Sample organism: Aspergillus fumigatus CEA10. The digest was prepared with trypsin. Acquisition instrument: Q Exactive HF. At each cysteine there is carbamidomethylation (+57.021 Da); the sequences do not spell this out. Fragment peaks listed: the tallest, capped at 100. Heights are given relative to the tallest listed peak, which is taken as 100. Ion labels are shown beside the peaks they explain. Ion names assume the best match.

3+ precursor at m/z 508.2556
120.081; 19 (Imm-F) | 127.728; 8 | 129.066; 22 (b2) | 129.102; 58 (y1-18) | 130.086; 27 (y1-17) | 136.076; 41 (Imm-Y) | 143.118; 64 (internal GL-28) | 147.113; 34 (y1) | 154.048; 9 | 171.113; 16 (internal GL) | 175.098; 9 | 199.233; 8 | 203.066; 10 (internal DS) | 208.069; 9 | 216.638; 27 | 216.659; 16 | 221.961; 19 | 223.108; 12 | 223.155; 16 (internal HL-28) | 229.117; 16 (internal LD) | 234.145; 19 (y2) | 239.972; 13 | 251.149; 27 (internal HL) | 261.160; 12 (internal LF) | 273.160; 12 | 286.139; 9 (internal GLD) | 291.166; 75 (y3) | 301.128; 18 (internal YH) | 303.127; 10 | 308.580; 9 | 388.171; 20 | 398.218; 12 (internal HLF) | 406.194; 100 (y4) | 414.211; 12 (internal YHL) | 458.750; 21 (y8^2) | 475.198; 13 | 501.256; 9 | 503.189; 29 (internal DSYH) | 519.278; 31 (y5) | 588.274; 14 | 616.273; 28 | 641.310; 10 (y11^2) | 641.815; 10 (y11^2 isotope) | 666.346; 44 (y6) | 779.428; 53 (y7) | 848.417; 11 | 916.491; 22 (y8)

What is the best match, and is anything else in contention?
  AGLDSYHLFIN(deam)GSK | confident

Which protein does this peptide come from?
Acetyl-CoA carboxylase (CUT6, A0A9P8NP38), residues 630 to 643.

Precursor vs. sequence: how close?
Taking 508.2561 as the calculated m/z, the error equals -0.9 ppm.